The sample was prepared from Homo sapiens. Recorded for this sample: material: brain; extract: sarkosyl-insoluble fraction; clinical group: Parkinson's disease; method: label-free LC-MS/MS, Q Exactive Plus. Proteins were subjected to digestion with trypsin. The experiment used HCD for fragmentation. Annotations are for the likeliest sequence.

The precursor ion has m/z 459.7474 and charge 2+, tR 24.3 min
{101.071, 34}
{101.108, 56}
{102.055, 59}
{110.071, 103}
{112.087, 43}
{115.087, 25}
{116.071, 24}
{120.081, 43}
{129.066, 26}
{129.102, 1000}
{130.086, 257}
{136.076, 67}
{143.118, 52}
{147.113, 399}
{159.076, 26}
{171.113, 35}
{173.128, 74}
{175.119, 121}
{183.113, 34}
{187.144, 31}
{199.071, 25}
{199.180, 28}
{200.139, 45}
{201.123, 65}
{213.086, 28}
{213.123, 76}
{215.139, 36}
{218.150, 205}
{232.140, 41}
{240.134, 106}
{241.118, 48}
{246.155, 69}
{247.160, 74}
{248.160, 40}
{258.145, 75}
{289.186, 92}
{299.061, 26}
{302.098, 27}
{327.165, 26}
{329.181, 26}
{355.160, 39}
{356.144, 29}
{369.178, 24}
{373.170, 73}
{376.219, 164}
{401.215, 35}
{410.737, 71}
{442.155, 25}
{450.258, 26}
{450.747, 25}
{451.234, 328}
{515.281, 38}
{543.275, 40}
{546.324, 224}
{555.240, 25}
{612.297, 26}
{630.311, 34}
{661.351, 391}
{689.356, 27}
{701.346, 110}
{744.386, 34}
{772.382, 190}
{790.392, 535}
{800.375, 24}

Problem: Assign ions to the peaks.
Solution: 147.113: y1 +K; 661.351: y5; 790.392: y6 +E; 258.145: b2 +KE; 515.281: b4 +EK; 772.382: b6 +QE; 129.102: y1-H2O; 130.086: y1-NH3; 240.134: b2-H2O; 241.118: b2-NH3; 369.178: b3-H2O; 101.108: a1; 744.386: a6; 450.747: precursor-H2O²⁺; 451.234: precursor-NH3²⁺; 101.071: imm Q; 102.055: imm E

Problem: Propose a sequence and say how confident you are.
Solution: KEEKQEK, probable

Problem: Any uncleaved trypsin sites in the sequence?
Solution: Yes, 2; the enzyme did not cut after K1 and K4.